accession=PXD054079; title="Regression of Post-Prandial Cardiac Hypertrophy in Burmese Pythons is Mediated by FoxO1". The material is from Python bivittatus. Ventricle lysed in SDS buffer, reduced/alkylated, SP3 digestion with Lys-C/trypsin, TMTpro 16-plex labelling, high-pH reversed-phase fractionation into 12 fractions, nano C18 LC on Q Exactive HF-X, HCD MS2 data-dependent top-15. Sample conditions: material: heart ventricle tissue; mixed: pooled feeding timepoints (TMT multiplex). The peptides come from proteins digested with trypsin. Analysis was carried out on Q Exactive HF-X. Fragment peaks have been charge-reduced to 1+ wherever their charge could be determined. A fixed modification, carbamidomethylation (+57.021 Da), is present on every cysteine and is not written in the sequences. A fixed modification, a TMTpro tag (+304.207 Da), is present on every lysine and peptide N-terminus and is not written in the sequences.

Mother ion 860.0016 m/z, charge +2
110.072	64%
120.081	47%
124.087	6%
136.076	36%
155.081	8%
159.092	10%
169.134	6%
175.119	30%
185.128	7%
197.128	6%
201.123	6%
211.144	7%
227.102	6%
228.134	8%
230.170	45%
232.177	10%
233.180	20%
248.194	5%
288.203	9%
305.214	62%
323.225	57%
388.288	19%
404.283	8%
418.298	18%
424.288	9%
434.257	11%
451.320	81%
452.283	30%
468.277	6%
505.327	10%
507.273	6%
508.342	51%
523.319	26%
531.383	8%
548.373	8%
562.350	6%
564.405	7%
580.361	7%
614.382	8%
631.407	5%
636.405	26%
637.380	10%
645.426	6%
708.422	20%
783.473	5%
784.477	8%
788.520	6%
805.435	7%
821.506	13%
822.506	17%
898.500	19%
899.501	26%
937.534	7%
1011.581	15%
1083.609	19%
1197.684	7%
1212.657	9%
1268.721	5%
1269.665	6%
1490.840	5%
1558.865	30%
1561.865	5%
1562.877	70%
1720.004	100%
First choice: FALFDLAEGK
Chance of being right: 99%
PTMs: only the fixed ones
Elemental formula: C69[13C]14H129N13[15N]4O21
Monoisotopic mass: 1717.9900 Da
Matched intensity: 36%
Bond coverage: 9 of 9
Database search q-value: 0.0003
From protein: Myomesin-1-like (LOC103061972, A0A9F2QWU4)
Species: Python bivittatus
Order not shown by the fragments: none
Annotation:
y1 451.320
y2 508.342
y3 637.380
y4 708.422
y5 821.506
y7 1083.609
b1 452.283
b2 523.319
b3 636.405
b4 783.473
b5 898.500
b6 1011.581
a1 424.288
imm F 120.081
cleaved tag 305.214